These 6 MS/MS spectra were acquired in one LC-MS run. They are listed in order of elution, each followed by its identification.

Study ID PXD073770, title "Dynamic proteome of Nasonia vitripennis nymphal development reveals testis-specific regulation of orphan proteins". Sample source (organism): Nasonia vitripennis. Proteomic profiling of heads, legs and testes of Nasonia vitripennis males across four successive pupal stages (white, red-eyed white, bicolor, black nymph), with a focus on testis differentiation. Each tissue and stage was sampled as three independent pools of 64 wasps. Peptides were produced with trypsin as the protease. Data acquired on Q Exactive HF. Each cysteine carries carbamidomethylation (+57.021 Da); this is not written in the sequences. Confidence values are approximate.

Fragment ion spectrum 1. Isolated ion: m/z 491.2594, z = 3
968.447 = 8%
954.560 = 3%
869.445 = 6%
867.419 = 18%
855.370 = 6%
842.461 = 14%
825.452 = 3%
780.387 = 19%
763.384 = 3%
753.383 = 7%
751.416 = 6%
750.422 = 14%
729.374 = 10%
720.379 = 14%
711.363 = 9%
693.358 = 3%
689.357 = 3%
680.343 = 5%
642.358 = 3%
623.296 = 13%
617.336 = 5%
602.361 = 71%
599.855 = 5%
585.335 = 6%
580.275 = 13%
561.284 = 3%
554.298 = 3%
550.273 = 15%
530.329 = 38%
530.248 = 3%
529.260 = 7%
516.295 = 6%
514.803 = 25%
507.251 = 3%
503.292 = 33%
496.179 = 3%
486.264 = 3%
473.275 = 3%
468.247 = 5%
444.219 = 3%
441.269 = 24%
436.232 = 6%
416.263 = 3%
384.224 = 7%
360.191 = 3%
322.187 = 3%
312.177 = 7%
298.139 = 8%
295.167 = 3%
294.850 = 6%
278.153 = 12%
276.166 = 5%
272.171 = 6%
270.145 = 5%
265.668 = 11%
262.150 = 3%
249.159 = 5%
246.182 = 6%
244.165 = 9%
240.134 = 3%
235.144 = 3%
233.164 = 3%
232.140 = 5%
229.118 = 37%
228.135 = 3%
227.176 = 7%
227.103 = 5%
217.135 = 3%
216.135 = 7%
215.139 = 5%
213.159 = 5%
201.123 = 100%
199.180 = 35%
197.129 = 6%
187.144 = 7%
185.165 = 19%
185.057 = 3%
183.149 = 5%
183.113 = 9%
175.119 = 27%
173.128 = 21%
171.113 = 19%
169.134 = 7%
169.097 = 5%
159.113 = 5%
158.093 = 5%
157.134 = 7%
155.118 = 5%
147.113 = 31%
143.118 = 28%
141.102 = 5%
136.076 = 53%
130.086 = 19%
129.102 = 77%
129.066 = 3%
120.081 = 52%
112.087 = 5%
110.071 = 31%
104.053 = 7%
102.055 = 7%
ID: LIDENHPVYIMK
Posterior probability: 0.90
Bonds covered: 5 of 11
Marked peaks:
E immonium: 102.055
M immonium: 104.053
H immonium: 110.071
y1-H2O: 129.102
y1-NH3: 130.086
Y immonium: 136.076
y1: 147.113
a2: 199.180
b2: 227.176
y2: 278.153
y4: 554.298
y10(2+): 623.296
y6: 750.422
Further peaks fit a co-eluting peptide: LSSLEEFR (2+), giving y1 175.119, b2 201.123, y2 322.187, y4 580.275, y5 693.358, y6 780.387, y7 867.419

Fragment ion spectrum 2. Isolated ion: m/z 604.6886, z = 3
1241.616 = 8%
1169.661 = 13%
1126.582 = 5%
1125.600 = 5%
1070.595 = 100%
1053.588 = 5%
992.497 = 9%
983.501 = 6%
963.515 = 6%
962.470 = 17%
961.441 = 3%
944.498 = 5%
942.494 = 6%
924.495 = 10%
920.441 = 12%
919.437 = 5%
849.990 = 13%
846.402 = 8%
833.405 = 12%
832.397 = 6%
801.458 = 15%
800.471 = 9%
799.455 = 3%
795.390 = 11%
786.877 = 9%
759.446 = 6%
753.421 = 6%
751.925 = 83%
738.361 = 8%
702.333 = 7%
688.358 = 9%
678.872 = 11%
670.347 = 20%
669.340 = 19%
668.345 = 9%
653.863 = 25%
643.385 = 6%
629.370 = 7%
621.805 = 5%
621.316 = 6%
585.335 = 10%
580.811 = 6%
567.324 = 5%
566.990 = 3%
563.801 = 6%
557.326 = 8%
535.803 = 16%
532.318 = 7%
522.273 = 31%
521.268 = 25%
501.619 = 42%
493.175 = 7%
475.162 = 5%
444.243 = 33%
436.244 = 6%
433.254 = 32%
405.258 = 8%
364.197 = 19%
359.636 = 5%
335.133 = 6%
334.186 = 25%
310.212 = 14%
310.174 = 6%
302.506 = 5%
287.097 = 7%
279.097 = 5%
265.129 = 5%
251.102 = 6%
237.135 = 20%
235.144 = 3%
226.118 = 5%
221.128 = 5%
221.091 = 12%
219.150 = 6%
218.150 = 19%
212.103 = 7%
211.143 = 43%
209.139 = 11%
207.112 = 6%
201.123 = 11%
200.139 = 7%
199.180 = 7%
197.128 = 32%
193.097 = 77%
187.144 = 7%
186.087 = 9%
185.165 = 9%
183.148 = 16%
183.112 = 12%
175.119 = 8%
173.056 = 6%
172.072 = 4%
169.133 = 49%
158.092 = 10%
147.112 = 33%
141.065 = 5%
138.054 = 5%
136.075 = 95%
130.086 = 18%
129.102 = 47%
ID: IPVPVHVPVDRPYPVK
Posterior probability: 0.99
Bonds covered: 8 of 15
Protein: Uncharacterized protein (100120344, A0A7M6UMG7)
Marked peaks:
y1-H2O: 129.102
y1-NH3: 130.086
Y immonium: 136.075
y1: 147.112
a2: 183.148
b2: 211.143
b3: 310.212
int. PVH: 334.186
int. VPVH: 433.254
y13(3+): 501.619
y9(2+): 535.803
y15(3+): 566.990
y15(3+) M+1: 567.324
y10(2+): 585.335
b6: 643.385
y11(2+): 653.863
y13(2+): 751.925
y6: 759.446
y14(2+): 801.458
y15(2+): 849.990
y9: 1070.595
y10: 1169.661

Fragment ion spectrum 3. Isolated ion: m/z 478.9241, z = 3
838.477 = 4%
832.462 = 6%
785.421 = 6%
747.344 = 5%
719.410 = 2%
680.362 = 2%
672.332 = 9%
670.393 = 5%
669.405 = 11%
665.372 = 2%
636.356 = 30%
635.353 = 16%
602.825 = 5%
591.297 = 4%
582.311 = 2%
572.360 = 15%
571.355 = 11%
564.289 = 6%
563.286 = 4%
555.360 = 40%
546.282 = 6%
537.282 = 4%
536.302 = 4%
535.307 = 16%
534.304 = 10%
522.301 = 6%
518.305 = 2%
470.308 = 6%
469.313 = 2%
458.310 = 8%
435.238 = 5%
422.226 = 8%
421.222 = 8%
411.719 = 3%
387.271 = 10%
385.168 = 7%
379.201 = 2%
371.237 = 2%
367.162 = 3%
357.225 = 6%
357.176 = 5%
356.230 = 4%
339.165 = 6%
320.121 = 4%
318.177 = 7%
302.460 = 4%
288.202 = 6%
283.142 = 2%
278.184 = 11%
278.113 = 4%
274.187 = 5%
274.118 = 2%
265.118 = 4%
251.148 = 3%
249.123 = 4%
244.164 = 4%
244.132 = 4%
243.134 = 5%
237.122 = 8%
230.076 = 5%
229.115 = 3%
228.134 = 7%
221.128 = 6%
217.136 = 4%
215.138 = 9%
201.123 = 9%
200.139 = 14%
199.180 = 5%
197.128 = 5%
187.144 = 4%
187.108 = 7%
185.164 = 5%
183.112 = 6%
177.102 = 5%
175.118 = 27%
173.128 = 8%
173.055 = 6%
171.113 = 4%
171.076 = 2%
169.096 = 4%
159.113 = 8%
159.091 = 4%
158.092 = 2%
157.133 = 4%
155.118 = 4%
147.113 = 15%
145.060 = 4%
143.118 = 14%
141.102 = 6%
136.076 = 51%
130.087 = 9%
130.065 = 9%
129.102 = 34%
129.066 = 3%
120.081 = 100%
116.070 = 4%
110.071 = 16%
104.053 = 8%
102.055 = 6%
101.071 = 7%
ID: ESSVVTYNPAVLR
Posterior probability: 0.99
Bonds covered: 7 of 12
Protein: Uncharacterized protein (100118159, A0A7M7G394)
Marked peaks:
a1: 102.055
Y immonium: 136.076
y1-NH3: 158.092
y1: 175.118
y5(2+): 278.184
int. NPA: 283.142
y2: 288.202
b4-H2O: 385.168
y3: 387.271
y4: 458.310
y5: 555.360
y6: 669.405
y7: 832.462
Further peaks fit a co-eluting peptide: DGFTIM[Oxidation]VR (2+), giving b2 173.055, y2 274.187, b3 320.121, y3 421.222, y4 534.304, y5 635.353

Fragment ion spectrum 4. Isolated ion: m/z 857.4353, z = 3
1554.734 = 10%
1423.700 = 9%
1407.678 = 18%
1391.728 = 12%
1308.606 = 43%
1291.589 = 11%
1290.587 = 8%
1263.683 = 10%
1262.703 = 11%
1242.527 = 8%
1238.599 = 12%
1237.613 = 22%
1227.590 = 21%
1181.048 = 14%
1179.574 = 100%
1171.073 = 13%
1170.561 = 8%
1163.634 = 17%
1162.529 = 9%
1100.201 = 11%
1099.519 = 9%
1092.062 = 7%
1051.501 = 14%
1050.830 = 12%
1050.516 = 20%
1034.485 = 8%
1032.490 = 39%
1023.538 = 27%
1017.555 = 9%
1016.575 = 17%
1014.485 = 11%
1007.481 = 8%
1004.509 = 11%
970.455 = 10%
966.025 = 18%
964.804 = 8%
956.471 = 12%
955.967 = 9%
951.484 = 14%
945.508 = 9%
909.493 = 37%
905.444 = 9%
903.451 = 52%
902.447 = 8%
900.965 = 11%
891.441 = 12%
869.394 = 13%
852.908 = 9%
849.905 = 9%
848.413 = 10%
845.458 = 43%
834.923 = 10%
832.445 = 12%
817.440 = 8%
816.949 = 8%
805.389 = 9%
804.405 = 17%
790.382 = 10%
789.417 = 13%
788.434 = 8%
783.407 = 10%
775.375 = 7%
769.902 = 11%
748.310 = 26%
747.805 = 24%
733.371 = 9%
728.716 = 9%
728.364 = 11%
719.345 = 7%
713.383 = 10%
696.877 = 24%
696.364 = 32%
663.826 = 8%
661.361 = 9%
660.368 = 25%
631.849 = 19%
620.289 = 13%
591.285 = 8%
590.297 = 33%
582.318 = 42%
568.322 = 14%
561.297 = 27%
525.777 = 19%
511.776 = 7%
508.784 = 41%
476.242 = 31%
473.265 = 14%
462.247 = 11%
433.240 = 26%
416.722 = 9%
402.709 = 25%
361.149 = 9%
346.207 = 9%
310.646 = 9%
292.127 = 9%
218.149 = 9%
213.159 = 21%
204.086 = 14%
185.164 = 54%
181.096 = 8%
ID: LVPNRHDIAFVEFENEVQSGAAK
Posterior probability: 0.99
Bonds covered: 15 of 22
Protein: RRM domain-containing protein (100122364, A0A7M7R079)
Marked peaks:
a2: 185.164
b2: 213.159
y2: 218.149
y4: 346.207
b7(2+): 416.722
y5: 433.240
b8(2+): 473.265
b9(2+): 508.784
y6: 561.297
b10(2+): 582.318
y11(2+): 590.297
int. PNRHD: 620.289
b11(2+): 631.849
y7: 660.368
b12(2+): 696.364
int. PNRHDI: 733.371
b13(2+): 769.902
y8: 789.417
y15-H2O(2+): 804.405
b7: 832.445
b15(2+): 891.441
y9: 903.451
b8: 945.508
b16(2+): 955.967
b16(2+) M+1: 956.471
y10-H2O: 1014.485
b9: 1016.575
y10: 1032.490
y11-NH3: 1162.529
b10: 1163.634
y21-H2O(2+): 1170.561
y21-NH3(2+): 1171.073
y11: 1179.574
b11: 1262.703
y12-H2O: 1290.587
y12-NH3: 1291.589
y12: 1308.606
b12: 1391.728
y13: 1407.678
y14: 1554.734

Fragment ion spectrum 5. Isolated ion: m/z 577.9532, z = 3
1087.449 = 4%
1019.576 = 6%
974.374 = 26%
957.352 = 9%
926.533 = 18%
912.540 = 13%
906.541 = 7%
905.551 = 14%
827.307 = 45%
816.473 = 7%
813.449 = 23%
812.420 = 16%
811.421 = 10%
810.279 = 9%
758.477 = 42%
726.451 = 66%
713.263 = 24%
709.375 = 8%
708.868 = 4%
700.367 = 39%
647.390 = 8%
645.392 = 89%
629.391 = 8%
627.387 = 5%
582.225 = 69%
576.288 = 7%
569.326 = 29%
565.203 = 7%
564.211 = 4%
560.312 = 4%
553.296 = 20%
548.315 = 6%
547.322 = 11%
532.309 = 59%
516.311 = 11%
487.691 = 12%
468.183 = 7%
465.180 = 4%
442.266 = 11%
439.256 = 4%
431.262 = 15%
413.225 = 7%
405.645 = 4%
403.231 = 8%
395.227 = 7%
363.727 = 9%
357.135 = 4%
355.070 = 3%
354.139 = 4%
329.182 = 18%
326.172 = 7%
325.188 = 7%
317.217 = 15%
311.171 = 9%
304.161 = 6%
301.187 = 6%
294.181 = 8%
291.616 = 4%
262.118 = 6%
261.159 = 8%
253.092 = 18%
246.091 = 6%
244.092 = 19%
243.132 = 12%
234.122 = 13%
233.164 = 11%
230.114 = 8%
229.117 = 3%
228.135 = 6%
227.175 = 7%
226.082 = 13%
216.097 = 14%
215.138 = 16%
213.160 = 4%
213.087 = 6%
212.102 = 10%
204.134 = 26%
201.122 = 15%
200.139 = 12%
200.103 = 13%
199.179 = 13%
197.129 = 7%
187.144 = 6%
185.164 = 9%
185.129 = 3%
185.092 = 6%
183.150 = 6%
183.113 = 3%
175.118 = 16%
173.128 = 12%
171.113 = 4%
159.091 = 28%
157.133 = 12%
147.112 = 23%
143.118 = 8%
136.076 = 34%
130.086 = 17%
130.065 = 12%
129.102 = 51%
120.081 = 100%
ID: DHTNNMNFLLTNIGK
Posterior probability: 0.99
Bonds covered: 13 of 14
Protein: Fatty acid synthase (100121447, A0A7M7GC03)
Marked peaks:
F immonium: 120.081
y1-H2O: 129.102
y1-NH3: 130.086
int. IG-CO: 143.118
y1: 147.112
int. IG: 171.113
int. LT-CO: 187.144
int. LT-H2O: 197.129
int. LL-CO: 199.179
int. NI-CO: 200.139
y2: 204.134
int. LT: 215.138
int. TN: 216.097
b4-NH3(2+): 226.082
int. LL: 227.175
int. NI: 228.135
int. FL-CO: 233.164
int. NF-CO: 234.122
int. NM: 246.091
b2: 253.092
int. FL: 261.159
int. NF: 262.118
b5(2+): 291.616
int. LTN-H2O: 311.171
y3: 317.217
int. LTN: 329.182
b3: 354.139
b6(2+): 357.135
b7-NH3(2+): 405.645
y4: 431.262
int. LLTN: 442.266
b4: 468.183
b8(2+): 487.691
y5: 532.309
b5-H2O: 564.211
b5-NH3: 565.203
b5: 582.225
y6-H2O: 627.387
y6: 645.392
b6: 713.263
y7: 758.477
b7-NH3: 810.279
b7: 827.307
y8: 905.551
b8-NH3: 957.352
b8: 974.374
y9: 1019.576
b9: 1087.449
Further peaks fit a co-eluting peptide: QTLLFSATFK (2+), giving b2 230.114, y2 294.181, y3 395.227, y5 553.296, y6 700.367, y7 813.449, y8 926.533

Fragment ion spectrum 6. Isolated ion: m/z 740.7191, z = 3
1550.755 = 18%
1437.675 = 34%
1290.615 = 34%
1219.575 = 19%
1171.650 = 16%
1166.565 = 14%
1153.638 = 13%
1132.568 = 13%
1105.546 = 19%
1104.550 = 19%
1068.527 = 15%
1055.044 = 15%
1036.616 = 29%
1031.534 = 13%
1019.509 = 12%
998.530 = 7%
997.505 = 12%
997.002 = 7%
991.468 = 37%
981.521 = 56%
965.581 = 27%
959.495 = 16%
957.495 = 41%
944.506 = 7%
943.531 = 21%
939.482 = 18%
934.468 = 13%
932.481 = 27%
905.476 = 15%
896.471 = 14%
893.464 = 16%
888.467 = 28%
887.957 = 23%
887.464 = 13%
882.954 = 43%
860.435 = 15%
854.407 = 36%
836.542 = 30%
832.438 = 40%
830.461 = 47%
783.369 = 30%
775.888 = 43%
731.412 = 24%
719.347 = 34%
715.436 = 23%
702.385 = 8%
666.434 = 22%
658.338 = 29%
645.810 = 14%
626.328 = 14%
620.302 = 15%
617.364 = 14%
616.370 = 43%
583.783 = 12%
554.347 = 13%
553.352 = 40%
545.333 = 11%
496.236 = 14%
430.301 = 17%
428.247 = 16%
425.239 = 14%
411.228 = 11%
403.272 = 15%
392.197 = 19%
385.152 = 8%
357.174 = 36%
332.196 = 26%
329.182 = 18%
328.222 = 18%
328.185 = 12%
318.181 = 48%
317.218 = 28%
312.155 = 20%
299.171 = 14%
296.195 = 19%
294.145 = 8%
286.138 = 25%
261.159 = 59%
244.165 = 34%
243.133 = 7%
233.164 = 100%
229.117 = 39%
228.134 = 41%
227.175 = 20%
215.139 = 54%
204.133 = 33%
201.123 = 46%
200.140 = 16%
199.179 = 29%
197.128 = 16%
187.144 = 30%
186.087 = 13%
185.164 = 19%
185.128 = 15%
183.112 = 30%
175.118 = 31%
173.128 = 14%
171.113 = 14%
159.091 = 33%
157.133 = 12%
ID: AGVEVTILFADLHAYLDNMK
Posterior probability: 0.99
Bonds covered: 14 of 19
Marked peaks:
a3: 200.140
b3: 228.134
int. GVE: 286.138
int. VEV: 328.185
int. TIL: 328.222
a4: 329.182
int. LFA: 332.196
b4: 357.174
y3: 392.197
y8(2+): 496.236
y5: 620.302
y11(2+): 645.810
y12(2+): 719.347
y13(2+): 775.888
y6: 783.369
y14(2+): 832.438
y7: 854.407
y15(2+): 882.954
y16(2+): 932.481
y8: 991.468
y17(2+): 997.002
y17(2+) M+1: 997.505
y9: 1104.550
y9 M+1: 1105.546
y10: 1219.575
y11: 1290.615
y12: 1437.675
y13: 1550.755
Further peaks fit a co-eluting peptide: LFGIQGFCKDLLDVADILGK (3+), giving y2 204.133, b2 261.159, y3 317.218, b3 318.181, y4 430.301, y7 715.436, y8 830.461, b10 1166.565, y11 1171.650